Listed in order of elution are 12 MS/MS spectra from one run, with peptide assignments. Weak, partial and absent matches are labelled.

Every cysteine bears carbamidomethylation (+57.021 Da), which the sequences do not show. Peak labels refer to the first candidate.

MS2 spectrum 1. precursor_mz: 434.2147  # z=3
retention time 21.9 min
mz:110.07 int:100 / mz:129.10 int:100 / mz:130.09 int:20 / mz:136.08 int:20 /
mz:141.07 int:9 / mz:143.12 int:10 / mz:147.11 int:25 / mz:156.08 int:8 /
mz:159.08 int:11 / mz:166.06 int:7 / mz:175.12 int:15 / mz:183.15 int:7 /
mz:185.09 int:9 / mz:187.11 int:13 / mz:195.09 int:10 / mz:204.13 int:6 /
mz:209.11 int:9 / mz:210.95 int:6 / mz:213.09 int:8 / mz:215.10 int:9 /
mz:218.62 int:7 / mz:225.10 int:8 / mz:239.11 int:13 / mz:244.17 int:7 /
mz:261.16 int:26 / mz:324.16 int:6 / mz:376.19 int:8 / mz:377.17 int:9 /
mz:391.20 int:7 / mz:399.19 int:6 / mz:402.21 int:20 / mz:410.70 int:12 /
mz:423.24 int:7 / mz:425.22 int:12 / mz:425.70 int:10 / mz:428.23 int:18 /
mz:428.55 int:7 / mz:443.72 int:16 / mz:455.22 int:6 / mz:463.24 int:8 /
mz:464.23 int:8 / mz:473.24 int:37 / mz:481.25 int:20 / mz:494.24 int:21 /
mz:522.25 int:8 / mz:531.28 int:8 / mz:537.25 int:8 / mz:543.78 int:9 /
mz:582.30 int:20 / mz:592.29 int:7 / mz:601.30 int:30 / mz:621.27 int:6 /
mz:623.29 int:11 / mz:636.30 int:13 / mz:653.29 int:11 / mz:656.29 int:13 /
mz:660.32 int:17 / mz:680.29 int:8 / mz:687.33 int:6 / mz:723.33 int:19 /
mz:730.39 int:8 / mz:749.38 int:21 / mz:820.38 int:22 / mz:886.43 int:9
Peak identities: y1 +K at 147.11, y2 +G at 204.13, y3 +G at 261.16, y4 +D at 376.19, y5 +P at 473.24, y6 +Y at 636.30, y7 +S at 723.33, y8 +P at 820.38, y8²⁺ at 410.70, b4 at 481.25, y1-H2O at 129.10, y1-NH3 at 130.09, y2-NH3 at 187.11, y5-H2O at 455.22, b4-H2O at 463.24, b4-NH3 at 464.23, b6-H2O²⁺ at 324.16, immonium H at 110.07, immonium Y at 136.08
Proposed peptides:
1) KNTHPSYPDGGK [0.99]
Modifications: none
Intensity explained: 49%
Bonds covered: 8 of 11

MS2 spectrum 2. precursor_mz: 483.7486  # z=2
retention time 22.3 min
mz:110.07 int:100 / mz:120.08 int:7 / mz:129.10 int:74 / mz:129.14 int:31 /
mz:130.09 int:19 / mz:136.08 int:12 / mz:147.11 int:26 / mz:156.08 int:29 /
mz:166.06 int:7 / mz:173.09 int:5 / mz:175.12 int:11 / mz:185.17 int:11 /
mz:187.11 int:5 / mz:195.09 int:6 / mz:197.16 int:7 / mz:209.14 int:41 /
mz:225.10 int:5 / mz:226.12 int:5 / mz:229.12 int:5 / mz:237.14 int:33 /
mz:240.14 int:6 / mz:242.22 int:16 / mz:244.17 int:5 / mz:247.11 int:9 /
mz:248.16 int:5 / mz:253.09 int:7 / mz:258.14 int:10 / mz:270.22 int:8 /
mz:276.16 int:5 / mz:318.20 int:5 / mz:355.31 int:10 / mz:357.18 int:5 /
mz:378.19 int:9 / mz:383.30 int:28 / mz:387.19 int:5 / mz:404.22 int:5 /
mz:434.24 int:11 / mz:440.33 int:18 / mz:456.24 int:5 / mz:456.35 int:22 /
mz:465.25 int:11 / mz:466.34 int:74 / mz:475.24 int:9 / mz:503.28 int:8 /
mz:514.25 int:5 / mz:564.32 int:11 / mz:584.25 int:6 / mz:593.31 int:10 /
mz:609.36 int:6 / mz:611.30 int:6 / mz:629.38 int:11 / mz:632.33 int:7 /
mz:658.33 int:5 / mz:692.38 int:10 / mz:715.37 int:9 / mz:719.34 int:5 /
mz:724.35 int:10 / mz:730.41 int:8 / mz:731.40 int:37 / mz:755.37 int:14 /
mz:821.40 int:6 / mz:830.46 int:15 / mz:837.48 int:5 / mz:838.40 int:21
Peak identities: y1 +K at 147.11, y2 +T at 248.16, y6 at 724.35, y7 +N at 838.40, b6 at 719.34, y1-H2O at 129.10, y1-NH3 at 130.09, b2-NH3 at 226.12, precursor-NH3²⁺ at 475.24, immonium F at 120.08
Proposed peptides:
1) KNAEEFTK [0.75]

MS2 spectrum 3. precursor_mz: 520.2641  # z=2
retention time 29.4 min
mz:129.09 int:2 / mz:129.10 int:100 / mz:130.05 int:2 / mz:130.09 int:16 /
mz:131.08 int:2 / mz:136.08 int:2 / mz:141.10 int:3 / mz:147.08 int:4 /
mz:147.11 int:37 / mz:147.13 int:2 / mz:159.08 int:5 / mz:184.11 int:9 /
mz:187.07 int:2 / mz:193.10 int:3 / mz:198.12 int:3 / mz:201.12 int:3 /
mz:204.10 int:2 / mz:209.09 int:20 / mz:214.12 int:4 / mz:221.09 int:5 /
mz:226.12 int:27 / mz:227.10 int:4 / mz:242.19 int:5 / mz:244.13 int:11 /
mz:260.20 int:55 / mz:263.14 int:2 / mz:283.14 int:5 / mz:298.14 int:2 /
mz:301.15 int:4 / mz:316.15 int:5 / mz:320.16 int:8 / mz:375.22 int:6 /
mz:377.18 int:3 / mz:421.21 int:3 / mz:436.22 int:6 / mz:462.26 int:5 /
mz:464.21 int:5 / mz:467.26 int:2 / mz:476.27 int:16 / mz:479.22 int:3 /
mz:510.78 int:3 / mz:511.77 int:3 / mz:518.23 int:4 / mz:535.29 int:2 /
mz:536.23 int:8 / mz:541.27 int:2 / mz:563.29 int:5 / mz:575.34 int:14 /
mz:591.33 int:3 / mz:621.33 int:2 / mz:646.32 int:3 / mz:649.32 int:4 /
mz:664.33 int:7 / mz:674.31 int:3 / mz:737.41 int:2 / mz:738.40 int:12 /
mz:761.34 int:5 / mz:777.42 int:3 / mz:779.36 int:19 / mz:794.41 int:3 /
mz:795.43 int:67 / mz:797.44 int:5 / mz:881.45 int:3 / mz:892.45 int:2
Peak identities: y1 +Q at 147.08, y2 +G at 204.10, y5 +HIS at 541.27, y8 +GPV at 794.41, y9 +S at 881.45, b2 +TG at 159.08, y1-NH3 at 130.05, y2-NH3 at 187.07, a2 at 131.08
Proposed peptides:
1) TGSGPVHISGQ [0.65]

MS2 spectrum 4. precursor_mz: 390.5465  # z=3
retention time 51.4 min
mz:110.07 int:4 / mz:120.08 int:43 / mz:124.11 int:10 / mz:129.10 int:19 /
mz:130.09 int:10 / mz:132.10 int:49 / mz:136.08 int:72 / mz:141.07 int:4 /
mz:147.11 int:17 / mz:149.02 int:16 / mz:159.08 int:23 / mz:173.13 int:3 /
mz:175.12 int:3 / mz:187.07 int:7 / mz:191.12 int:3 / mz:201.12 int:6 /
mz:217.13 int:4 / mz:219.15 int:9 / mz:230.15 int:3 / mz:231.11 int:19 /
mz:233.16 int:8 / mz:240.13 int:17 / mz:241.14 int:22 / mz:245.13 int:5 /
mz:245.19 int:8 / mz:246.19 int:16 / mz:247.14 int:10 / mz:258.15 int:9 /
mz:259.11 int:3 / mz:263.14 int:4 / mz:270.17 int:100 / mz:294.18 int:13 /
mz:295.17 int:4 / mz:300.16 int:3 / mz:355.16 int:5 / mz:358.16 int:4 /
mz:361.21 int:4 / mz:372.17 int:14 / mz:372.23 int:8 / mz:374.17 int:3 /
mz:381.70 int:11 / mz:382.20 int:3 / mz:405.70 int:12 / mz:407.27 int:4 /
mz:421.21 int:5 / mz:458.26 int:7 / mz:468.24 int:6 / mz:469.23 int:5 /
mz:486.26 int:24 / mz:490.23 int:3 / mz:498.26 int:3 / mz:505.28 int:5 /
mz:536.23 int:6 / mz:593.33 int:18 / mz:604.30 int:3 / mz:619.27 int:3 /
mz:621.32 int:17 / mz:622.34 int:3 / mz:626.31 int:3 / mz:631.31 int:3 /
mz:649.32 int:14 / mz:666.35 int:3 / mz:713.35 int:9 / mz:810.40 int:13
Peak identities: y1 +R at 175.12, y3 +HW at 498.26, y4 +Q at 626.31, y5 +S at 713.35, y6 +P at 810.40, y6²⁺ at 405.70, b2 +VF at 247.14, a2 at 219.15, immonium H at 110.07, immonium F at 120.08
Proposed peptides:
1) VFLPSQHWR [0.90]
Modifications: none
Intensity explained: 14%
Bonds covered: 6 of 8

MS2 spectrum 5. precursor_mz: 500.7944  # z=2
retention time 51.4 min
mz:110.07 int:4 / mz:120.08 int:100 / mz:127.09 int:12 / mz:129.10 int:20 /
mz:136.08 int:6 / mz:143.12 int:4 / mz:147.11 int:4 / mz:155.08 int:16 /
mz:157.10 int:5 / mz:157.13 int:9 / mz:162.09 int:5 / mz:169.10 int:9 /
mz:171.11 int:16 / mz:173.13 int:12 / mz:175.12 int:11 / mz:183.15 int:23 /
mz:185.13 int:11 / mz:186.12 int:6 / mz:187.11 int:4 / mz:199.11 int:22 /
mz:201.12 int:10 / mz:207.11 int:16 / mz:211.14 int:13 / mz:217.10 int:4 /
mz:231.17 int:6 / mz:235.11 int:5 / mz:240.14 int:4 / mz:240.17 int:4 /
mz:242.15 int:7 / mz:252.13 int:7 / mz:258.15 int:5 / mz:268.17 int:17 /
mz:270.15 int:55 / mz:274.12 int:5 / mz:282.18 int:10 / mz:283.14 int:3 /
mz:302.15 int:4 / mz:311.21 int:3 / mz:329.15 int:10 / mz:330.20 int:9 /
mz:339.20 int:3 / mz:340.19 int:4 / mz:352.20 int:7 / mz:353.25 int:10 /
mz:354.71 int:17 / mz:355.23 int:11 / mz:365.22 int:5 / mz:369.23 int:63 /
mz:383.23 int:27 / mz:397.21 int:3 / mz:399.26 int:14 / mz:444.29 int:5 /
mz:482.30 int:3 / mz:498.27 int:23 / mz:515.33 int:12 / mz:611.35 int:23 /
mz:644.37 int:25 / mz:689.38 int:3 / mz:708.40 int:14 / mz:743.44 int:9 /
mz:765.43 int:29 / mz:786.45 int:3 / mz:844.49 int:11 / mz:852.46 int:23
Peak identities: y1 +R at 175.12, y4 +GVL at 444.29, y5 +A at 515.33, y6 +E at 644.37, y7 +V at 743.44, y8 +T at 844.49, b2 +GV at 157.10, b3 +T at 258.15, b3-H2O at 240.14, b4-H2O at 339.20, a2 at 129.10
Proposed peptides:
1) GVTVEAGVLR [0.90]
Modifications: none
Intensity explained: 13%
Bonds covered: 6 of 9

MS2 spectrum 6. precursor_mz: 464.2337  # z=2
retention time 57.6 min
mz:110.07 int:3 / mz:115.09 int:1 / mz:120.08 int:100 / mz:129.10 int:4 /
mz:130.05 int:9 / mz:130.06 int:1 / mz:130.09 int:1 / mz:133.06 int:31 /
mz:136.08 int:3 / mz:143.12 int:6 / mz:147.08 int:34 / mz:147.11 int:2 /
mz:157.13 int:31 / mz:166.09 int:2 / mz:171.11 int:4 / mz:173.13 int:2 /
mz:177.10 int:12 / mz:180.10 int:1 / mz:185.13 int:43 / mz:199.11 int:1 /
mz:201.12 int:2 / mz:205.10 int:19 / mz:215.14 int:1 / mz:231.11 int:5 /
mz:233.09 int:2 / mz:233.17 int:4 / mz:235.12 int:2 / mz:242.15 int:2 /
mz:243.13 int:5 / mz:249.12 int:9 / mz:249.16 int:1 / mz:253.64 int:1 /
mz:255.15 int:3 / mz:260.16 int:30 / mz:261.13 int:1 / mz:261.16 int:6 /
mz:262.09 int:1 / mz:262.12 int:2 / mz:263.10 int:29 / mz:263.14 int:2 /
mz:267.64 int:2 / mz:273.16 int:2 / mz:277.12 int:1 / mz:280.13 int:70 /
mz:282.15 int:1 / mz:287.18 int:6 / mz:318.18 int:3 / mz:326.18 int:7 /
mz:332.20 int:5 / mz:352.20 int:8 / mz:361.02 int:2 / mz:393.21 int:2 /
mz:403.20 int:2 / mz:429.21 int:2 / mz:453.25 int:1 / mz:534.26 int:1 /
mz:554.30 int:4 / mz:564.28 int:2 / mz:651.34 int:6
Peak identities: y2 +HV at 255.15, y3 +P at 352.20, y4 +T at 453.25, y5 +T at 554.30, y6 +P at 651.34, y6²⁺ at 326.18, b2 +EF at 277.12, a2 at 249.12, immonium H at 110.07, immonium F at 120.08
Proposed peptides:
1) EFPTTPHV [0.75]

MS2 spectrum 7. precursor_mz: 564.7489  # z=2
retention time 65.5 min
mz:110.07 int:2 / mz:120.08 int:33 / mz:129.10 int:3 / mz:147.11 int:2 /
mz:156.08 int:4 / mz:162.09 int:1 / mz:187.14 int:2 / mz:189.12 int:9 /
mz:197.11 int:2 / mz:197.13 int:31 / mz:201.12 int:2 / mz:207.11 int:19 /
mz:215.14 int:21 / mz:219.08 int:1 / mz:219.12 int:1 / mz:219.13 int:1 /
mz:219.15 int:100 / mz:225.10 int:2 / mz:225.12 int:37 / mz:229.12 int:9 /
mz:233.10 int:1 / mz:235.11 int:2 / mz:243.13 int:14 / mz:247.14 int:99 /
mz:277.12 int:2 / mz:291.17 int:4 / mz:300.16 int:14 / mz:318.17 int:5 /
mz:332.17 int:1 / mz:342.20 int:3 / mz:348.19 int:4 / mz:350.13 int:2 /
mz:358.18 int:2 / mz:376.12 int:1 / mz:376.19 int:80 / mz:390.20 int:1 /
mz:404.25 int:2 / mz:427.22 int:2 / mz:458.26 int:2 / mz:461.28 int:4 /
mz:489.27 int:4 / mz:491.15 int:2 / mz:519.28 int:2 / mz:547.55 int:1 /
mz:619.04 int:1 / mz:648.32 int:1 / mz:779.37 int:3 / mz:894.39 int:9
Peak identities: y1 +K at 147.11, y3 +GS at 291.17, y4 +I at 404.25, y5 +D at 519.28, y6 +E at 648.32, y7 +M at 779.37, y8 +D at 894.39, b2 +SF at 235.11, b3 +D at 350.13, y1-H2O at 129.10, a2 at 207.11, immonium F at 120.08
Proposed peptides:
1) SFDMEDIGSK [0.90]
Modifications: none
Intensity explained: 15%
Bonds covered: 7 of 9

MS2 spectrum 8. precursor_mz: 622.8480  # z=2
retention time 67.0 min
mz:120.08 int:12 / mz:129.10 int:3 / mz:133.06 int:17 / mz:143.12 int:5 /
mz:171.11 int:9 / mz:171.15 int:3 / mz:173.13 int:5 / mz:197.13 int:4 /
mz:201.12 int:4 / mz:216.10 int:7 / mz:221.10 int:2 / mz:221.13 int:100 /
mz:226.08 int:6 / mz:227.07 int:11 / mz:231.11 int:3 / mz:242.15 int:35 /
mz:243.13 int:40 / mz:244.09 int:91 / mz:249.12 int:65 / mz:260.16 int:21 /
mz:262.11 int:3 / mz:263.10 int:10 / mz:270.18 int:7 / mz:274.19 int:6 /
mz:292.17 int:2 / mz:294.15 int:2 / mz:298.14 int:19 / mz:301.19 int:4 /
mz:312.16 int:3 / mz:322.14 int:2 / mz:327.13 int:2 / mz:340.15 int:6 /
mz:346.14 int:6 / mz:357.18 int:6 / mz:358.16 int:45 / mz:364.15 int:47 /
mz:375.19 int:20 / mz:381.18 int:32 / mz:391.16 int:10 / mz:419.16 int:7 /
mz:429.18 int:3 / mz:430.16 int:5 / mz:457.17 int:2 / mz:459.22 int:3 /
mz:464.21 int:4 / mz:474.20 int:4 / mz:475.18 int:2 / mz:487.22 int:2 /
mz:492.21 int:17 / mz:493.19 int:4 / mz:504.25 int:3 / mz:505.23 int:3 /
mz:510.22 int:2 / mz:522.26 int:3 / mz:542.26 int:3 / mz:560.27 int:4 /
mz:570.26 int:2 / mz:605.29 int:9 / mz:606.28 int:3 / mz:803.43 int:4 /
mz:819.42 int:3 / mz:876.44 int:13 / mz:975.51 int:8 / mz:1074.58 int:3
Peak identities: y2 +VR at 274.19, y5 +TDD at 605.29, y7 +TI at 819.42, y8 +G at 876.44, y9 +V at 975.51, y10 +V at 1074.58, b2 +AV at 171.11, b3 +V at 270.18, y4-NH3 at 487.22, a2 at 143.12
Proposed peptides:
1) AVVVGTITDDVR [0.85]
Modifications: none
Intensity explained: 8%
Bonds covered: 6 of 11

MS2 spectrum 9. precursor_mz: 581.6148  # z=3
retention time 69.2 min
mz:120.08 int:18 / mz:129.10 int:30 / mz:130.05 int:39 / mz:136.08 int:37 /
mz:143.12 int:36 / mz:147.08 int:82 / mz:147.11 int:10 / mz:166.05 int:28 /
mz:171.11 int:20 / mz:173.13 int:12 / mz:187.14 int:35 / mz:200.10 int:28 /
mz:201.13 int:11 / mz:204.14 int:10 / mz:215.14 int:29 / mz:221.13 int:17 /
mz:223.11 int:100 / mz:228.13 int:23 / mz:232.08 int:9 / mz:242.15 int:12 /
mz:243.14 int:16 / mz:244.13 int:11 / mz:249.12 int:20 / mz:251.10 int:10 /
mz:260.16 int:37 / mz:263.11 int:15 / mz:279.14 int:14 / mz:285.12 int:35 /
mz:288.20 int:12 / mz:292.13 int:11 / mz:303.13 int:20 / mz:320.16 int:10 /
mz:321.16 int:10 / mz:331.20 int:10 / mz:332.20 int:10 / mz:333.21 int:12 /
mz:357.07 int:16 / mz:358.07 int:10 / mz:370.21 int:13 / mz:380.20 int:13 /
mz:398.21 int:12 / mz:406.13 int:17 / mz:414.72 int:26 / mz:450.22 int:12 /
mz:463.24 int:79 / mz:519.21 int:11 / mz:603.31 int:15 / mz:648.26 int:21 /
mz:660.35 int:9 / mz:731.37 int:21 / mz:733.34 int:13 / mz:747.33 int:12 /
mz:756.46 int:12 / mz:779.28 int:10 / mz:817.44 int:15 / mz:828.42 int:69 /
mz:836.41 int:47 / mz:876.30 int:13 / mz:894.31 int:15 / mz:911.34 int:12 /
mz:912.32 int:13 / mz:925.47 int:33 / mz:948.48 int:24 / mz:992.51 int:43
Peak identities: y2 +IR at 288.20, y5 +EGE at 603.31, y6 +Q at 731.37, y7 +P at 828.42, y7²⁺ at 414.72, y8 +P at 925.47, y8²⁺ at 463.24, b3 +M(ox)EE at 406.13, b4 +I at 519.21, b5 +E at 648.26, b6 +V at 747.33, y12-H2O²⁺ at 660.35
Proposed peptides:
1) M(ox)EEIEVAPPQEGEIR [0.99]
Modifications: oxidation on M1
Intensity explained: 22%
Bonds covered: 9 of 14

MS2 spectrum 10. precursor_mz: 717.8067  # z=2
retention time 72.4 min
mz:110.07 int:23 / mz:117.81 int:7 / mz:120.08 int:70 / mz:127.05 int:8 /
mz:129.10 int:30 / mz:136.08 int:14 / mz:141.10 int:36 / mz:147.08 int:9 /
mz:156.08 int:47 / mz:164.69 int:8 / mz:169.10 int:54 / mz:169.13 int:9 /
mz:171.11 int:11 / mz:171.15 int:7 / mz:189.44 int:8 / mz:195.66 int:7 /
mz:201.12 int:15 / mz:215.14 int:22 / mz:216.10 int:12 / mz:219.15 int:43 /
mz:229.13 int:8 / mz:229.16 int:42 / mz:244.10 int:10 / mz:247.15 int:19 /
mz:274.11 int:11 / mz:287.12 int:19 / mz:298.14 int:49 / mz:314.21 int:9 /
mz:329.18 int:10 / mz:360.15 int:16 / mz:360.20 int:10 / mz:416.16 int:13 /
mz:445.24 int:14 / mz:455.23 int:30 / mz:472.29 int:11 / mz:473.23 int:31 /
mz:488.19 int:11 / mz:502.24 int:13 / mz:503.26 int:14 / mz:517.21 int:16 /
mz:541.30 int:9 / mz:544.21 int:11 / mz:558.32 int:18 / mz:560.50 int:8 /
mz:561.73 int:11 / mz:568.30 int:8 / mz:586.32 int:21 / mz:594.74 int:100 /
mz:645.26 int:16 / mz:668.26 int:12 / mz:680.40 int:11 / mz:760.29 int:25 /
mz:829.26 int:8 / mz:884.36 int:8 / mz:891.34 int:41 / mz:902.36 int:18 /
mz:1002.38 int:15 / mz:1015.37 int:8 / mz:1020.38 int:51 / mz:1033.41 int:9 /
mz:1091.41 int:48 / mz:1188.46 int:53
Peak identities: y1 +H at 156.08, y2 +M at 287.12, y3 +E at 416.16, y4 +T at 517.21, y5 +Q at 645.26, y6 +D at 760.29, y7 +M at 891.34, y8 +E at 1020.38, y9 +A at 1091.41, y10 +P at 1188.46, y10²⁺ at 594.74, b2 +VF at 247.15, y8-H2O at 1002.38, a2 at 219.15, internal PA-CO at 141.10, internal PA at 169.10, internal DQ-CO at 216.10, internal DQ at 244.10, internal PAE at 298.14, internal PAEMD at 544.21, immonium H at 110.07, immonium F at 120.08
Proposed peptides:
1) VFPAEMDQTEMH [0.99]
Modifications: none
Intensity explained: 59%
Bonds covered: 10 of 11

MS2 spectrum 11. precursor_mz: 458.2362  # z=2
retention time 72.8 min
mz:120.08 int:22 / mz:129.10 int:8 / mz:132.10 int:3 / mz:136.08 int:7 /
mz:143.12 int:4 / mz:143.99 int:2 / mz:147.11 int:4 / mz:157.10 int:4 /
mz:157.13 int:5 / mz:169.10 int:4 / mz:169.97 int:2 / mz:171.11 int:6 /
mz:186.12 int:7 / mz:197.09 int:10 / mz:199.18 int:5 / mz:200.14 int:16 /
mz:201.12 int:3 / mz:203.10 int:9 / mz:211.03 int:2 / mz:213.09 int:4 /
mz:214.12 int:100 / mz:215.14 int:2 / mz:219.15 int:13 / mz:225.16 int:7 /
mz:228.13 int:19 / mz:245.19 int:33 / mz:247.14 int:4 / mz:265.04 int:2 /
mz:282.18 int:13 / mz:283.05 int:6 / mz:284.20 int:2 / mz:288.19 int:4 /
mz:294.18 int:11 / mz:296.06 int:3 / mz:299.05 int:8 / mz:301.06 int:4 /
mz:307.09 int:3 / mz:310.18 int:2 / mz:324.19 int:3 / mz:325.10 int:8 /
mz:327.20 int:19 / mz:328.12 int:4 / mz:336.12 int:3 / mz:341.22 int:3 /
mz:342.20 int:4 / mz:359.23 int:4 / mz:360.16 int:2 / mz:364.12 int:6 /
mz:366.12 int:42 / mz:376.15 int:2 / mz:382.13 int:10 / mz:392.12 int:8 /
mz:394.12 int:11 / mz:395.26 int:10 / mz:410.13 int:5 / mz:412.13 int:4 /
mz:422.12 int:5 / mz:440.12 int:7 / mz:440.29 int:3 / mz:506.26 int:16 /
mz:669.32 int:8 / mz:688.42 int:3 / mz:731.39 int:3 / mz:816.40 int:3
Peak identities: y1 +K at 147.11, y2 +F at 294.18, y4 +PD at 506.26, y5 +Y at 669.32, y6 +F at 816.40, b2 +VF at 247.14, y1-H2O at 129.10, a2 at 219.15, immonium F at 120.08, immonium Y at 136.08
Proposed peptides:
1) VFYPDFK [0.85]
Modifications: none
Intensity explained: 17%
Bonds covered: 5 of 6

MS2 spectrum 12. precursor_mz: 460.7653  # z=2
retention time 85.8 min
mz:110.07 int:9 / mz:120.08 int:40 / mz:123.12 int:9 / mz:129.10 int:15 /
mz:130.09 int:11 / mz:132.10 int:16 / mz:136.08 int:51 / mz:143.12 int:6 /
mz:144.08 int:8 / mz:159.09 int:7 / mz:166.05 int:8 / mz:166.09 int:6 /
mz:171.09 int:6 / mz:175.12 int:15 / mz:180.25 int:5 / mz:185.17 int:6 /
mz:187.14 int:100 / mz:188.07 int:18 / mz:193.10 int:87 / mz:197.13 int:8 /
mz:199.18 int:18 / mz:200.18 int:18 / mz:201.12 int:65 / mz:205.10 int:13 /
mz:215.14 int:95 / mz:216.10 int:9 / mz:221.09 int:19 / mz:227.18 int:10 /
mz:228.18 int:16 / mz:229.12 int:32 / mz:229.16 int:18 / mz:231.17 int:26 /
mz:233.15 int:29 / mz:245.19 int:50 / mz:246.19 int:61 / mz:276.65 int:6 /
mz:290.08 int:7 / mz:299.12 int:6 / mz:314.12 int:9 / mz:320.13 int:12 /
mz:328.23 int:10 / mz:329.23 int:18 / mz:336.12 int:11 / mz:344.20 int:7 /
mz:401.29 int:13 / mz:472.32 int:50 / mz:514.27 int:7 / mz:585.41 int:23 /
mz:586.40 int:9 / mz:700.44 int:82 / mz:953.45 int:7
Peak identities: y1 +R at 175.12, y3 +LL at 401.29, y4 +A at 472.32, y5 +I at 585.41, y6 +D at 700.44, b2 +GY at 221.09, b3 +D at 336.12, a2 at 193.10, immonium Y at 136.08
Proposed peptides:
1) GYDIALLR [0.99]
Modifications: none
Intensity explained: 30%
Bonds covered: 5 of 7

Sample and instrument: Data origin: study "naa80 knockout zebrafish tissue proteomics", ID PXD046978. The material is from Danio rerio. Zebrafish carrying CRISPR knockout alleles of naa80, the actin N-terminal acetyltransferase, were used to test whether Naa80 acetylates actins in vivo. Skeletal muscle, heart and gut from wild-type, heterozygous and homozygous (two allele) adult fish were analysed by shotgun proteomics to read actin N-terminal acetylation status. Tissue lysis in NP-40 buffer, reduction/alkylation, protein aggregation capture on magnetic beads, trypsin/LysC digestion, C18 desalting; nanoLC 50 cm C18, 195 min gradient, Orbitrap Exploris 480 DDA Top15 HCD. The sample: material: gut; genotype: wild type. Protease: trypsin. Note that the data were acquired on Orbitrap Exploris 480 with HCD fragmentation.